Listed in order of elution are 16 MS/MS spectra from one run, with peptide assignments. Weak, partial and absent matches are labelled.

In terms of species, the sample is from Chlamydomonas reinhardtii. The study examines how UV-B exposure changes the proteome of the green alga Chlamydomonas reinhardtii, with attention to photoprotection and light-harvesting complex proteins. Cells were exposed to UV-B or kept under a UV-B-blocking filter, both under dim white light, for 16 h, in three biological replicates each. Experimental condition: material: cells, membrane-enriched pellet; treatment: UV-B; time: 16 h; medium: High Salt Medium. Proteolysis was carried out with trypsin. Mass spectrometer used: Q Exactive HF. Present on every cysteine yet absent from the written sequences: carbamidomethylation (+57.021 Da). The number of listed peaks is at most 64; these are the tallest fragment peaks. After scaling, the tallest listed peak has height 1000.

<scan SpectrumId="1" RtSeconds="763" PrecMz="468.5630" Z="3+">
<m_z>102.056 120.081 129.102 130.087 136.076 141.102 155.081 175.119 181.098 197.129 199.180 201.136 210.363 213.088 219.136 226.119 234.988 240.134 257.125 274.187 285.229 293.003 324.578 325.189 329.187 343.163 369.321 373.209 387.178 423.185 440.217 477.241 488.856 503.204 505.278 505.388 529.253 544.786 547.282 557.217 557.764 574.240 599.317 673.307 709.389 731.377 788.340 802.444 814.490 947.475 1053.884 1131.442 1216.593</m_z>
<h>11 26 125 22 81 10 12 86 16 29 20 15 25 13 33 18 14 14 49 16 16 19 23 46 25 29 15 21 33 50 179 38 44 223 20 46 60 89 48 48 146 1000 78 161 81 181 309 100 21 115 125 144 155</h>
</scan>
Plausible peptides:
1. YKPVQDVAD[-18.0106]ACR (tentative)
Ion assignments: {"136.076": "immonium Y", "175.119": "y1", "197.129": "internal PV", "325.189": "internal PVQ", "343.163": "internal VQD", "440.217": "internal PVQD", "503.204": "y4", "557.217": "y5-NH3", "574.240": "y5", "599.317": "b5-NH3", "673.307": "y6", "731.377": "b6", "788.340": "y7"}

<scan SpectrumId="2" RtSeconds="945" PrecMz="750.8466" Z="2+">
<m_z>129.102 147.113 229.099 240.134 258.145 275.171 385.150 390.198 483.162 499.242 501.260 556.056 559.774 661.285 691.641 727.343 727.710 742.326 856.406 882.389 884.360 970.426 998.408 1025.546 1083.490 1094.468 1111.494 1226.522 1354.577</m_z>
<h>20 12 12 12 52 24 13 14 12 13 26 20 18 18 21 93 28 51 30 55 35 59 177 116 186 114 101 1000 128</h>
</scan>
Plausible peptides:
1. CLQ[-17.0265]DNRNNLDQK (fair)
Ion assignments: {"129.102": "y1-H2O", "147.113": "y1", "258.145": "y2-NH3", "275.171": "y2", "385.150": "b3", "390.198": "y3", "501.260": "y8²⁺", "742.326": "p-NH3²⁺", "884.360": "b7", "998.408": "b8", "1094.468": "b9-NH3", "1111.494": "b9", "1226.522": "b10", "1354.577": "b11"}

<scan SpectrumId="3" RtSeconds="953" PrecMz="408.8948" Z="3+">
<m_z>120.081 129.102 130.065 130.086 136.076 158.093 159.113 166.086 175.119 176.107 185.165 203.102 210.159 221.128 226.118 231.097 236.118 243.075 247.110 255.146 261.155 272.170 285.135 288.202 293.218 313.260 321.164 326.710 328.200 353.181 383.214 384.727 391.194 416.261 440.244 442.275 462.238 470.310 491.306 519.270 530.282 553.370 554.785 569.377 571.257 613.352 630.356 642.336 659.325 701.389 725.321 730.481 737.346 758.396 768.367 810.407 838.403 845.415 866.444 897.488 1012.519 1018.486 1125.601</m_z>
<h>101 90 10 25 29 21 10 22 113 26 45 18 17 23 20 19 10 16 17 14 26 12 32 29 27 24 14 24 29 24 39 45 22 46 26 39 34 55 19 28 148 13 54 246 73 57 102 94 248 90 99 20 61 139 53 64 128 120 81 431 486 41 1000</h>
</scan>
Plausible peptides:
1. VLDERD[-18.0106]NLIR (tentative)
2. VLDE[-18.0106]RDNLIR (speculative)
3. VLD[-18.0106]ERDNLIR (speculative)
Ion assignments, taking the likeliest candidate: {"158.093": "y1-NH3", "175.119": "y1", "185.165": "a2", "288.202": "y2", "384.727": "y6²⁺", "440.244": "y7-H2O²⁺", "554.785": "y9-NH3²⁺", "897.488": "y7", "1012.519": "y8", "1125.601": "y9"}

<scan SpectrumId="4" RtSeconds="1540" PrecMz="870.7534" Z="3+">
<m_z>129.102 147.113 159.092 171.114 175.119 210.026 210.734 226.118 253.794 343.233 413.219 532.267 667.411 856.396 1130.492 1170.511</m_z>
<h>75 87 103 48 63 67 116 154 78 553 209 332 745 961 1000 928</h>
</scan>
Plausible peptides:
1. RQQADGAEQADAGWAEEGAPGAVPVK isolated at M+2 (tentative)
Ion assignments: {"129.102": "y1-H2O", "147.113": "y1", "159.092": "immonium W", "171.114": "internal AV", "226.118": "internal GAP", "343.233": "y3", "667.411": "y7", "856.396": "b8", "1170.511": "b11"}

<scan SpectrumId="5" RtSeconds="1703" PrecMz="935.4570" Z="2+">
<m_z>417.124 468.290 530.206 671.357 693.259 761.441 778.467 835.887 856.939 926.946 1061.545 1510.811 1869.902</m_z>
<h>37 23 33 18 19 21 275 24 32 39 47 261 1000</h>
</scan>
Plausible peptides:
1. [+27.9949]-ESDGLYVNADGPRPVPR (tentative)
Ion assignments: {"417.124": "b4", "468.290": "y4", "530.206": "b5", "693.259": "b6", "761.441": "y7-NH3", "778.467": "y7", "856.939": "y16²⁺", "926.946": "p-NH3²⁺", "1061.545": "y10-NH3", "1510.811": "y14", "1869.902": "p"}

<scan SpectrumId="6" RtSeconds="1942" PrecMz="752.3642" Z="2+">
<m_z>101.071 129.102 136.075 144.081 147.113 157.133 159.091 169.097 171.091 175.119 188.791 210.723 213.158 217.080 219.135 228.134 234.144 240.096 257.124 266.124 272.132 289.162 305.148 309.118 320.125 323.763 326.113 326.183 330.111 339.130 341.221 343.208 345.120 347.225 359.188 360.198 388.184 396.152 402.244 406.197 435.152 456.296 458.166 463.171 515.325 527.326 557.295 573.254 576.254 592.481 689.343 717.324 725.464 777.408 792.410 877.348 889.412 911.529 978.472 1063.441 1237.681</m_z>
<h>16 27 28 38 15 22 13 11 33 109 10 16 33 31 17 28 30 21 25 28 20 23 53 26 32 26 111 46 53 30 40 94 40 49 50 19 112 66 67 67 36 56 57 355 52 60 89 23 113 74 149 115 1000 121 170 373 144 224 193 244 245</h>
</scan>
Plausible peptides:
1. LVQVWCCPTPDK isolated at M+1 (firm)
Ion assignments: {"101.071": "immonium Q", "129.102": "y1-H2O", "147.113": "y1", "159.091": "immonium W", "213.158": "b2", "341.221": "b3", "359.188": "y3", "557.295": "y5", "717.324": "y6", "877.348": "y7", "1063.441": "y8"}

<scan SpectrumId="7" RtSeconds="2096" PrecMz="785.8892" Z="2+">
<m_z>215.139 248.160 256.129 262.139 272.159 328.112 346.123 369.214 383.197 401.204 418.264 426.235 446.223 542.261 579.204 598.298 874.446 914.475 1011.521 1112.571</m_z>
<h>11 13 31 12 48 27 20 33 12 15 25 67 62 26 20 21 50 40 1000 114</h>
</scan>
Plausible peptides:
1. ESELTPTGSNLLD[-18.0106]GR (speculative)
2. ESELTPTGS[-18.0106]NLLDGR (speculative)
Ion assignments, taking the likeliest candidate: {"215.139": "internal LT", "256.129": "internal PTG", "328.112": "b3-H2O", "346.123": "b3", "914.475": "y9", "1011.521": "y10", "1112.571": "y11"}

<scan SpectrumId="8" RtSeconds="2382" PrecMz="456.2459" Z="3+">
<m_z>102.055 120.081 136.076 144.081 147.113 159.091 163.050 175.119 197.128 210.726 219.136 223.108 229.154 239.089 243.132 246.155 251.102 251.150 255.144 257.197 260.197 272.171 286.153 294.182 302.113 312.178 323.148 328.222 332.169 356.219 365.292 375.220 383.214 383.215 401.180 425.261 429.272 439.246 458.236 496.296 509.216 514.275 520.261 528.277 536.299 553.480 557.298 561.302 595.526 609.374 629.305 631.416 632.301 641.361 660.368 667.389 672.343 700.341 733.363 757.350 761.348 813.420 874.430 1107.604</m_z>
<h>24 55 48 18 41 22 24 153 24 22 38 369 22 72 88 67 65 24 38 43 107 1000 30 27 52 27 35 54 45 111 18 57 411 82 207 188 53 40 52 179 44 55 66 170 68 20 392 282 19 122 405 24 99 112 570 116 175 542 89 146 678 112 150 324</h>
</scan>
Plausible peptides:
1. [+27.9949]-FRPEAALELHR (speculative)
Ion assignments: {"102.055": "immonium E", "120.081": "immonium F", "175.119": "y1", "312.178": "y2", "332.169": "b2", "356.219": "internal LEL", "425.261": "y3", "528.277": "b9²⁺", "536.299": "y4-H2O", "629.305": "b5", "667.389": "y5", "672.343": "a6", "700.341": "b6", "813.420": "b7"}

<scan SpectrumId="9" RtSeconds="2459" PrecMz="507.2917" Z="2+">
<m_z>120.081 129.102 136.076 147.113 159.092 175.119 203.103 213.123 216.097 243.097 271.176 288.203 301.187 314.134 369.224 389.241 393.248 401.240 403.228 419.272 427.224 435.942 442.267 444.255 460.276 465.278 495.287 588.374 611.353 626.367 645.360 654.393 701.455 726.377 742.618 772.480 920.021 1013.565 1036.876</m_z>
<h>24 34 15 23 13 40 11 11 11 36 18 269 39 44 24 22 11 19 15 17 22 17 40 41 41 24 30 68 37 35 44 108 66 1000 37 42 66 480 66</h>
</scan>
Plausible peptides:
1. [+27.9949]-ALRLEDLR (good)
Ion assignments: {"175.119": "y1", "213.123": "b2", "271.176": "y2-NH3", "288.203": "y2", "369.224": "b3", "403.228": "y3", "465.278": "b4-NH3", "611.353": "b5", "645.360": "y5", "726.377": "b6"}

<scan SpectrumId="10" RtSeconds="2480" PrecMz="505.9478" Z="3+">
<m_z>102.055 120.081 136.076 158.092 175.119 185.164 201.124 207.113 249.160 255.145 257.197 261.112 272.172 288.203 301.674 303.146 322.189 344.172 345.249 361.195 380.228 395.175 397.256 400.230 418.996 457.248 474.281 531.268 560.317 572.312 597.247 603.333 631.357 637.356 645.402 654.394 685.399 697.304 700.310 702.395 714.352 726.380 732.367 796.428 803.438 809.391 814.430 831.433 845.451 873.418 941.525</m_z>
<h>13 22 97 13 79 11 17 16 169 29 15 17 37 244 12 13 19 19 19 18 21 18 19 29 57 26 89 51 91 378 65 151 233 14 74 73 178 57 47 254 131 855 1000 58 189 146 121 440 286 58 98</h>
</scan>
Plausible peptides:
1. [+27.9949]-RVIYAAELTAQPR (good)
Ion assignments: {"102.055": "immonium E", "136.076": "immonium Y", "158.092": "y1-NH3", "175.119": "y1", "255.145": "y2-NH3", "272.172": "y2", "380.228": "b3-NH3", "397.256": "b3", "400.230": "y3", "560.317": "b4", "572.312": "y5", "631.357": "b5", "685.399": "y6", "702.395": "b6", "796.428": "y7-H2O", "803.438": "a7", "831.433": "b7"}

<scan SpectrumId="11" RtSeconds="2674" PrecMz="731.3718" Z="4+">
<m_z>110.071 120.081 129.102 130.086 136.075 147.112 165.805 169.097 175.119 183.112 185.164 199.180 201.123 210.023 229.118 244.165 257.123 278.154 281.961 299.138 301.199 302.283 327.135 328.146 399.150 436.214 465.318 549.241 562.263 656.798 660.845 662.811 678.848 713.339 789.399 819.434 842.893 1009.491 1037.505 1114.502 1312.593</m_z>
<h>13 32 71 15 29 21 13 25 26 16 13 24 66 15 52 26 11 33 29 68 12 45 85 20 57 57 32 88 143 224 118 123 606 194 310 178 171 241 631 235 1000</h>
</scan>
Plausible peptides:
1. VEQGVVKPGDEVIFLPTHT[+27.9949]TANPCTGK (speculative)
2. VEQGVVKPGDEVIFLPTHTT[+27.9949]ANPCTGK (speculative)
3. VEQGVVKPGDEVIFLPT[+27.9949]HTTANPCTGK (speculative)
Ion assignments, taking the likeliest candidate: {"110.071": "immonium H", "120.081": "immonium F", "129.102": "y1-H2O", "130.086": "y1-NH3", "147.112": "y1", "201.123": "a2", "229.118": "b2", "399.150": "internal PGDE", "549.241": "y10-NH3²⁺", "562.263": "y5", "656.798": "y12²⁺", "713.339": "y13²⁺", "1114.502": "y10", "1312.593": "y12"}

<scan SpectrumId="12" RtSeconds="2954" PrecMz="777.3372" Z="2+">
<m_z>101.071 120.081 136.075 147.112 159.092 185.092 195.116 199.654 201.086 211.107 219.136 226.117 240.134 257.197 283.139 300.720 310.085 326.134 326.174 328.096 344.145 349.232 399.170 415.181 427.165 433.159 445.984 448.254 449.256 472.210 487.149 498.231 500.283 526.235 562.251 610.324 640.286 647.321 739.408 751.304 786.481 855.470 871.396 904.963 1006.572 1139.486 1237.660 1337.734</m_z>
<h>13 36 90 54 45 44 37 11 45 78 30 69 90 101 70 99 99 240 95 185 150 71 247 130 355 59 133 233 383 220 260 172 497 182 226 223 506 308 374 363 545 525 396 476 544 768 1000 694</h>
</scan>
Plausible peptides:
1. [+27.9949]-VTDAGGAWQCGFEK (tentative)
Ion assignments: {"101.071": "immonium Q", "120.081": "immonium F", "147.112": "y1", "159.092": "immonium W", "211.107": "b2-H2O", "326.134": "b3-H2O", "344.145": "b3", "415.181": "b4", "472.210": "b5", "640.286": "y5", "751.304": "y6-NH3", "1139.486": "y10"}

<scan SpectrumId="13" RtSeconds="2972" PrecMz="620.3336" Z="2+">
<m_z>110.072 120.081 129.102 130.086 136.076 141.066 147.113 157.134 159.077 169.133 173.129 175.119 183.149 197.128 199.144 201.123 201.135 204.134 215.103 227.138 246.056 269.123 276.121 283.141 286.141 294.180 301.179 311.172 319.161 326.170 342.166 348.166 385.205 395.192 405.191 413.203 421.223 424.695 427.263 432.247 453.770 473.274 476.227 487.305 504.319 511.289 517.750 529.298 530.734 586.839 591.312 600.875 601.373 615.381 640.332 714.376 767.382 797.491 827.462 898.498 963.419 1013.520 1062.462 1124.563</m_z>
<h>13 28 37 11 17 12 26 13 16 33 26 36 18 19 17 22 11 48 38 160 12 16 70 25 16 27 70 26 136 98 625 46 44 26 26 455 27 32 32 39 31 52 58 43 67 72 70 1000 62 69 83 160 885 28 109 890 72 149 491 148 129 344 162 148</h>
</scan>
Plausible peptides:
1. [+27.9949]-VVDALGQPIDGK (good)
Ion assignments: {"129.102": "y1-H2O", "130.086": "y1-NH3", "147.113": "y1", "199.144": "a2", "204.134": "y2", "215.103": "internal VD", "227.138": "b2", "283.141": "internal GQP", "286.141": "internal VDA", "319.161": "y3", "326.170": "internal PID", "342.166": "b3", "385.205": "a4", "395.192": "b4-H2O", "413.203": "b4", "432.247": "y4", "511.289": "y5-H2O", "529.298": "y5", "640.332": "y6-NH3", "714.376": "y7", "827.462": "y8", "898.498": "y9", "1013.520": "y10"}

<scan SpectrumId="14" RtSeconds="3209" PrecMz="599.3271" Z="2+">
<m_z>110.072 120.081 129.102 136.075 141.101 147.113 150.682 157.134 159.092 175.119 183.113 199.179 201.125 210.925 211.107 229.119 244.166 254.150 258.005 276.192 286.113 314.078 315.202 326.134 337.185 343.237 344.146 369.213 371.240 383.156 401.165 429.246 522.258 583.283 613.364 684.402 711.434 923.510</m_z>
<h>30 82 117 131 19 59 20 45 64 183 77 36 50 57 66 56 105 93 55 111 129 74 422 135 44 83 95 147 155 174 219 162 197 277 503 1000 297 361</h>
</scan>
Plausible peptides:
1. [+27.9949]-VTDGLAIEPVR (good)
Ion assignments: {"175.119": "y1", "201.125": "a2", "211.107": "b2-H2O", "229.119": "b2", "326.134": "b3-H2O", "344.146": "b3", "371.240": "y3", "383.156": "b4-H2O", "401.165": "b4", "613.364": "y5", "684.402": "y6"}

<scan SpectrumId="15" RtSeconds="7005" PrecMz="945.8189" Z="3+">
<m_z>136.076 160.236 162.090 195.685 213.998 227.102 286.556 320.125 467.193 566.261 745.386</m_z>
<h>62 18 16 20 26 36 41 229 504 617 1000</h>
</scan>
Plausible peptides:
1. [+27.9949]-GAYFVVLPEVTGVAESGLTTAPGSSIER (tentative)
Ion assignments: {"136.076": "immonium Y", "227.102": "internal PE", "320.125": "b3", "467.193": "b4", "566.261": "b5", "745.386": "y7"}

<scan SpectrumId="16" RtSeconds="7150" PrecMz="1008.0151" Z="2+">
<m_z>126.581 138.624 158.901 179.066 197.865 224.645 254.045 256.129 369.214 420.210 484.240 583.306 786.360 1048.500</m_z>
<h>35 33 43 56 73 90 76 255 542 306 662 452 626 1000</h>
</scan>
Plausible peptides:
1. [+27.9949]-NLLDVITVAEADDVVGTDK (tentative)
Ion assignments: {"256.129": "b2", "369.214": "b3", "420.210": "y4", "484.240": "b4", "583.306": "b5"}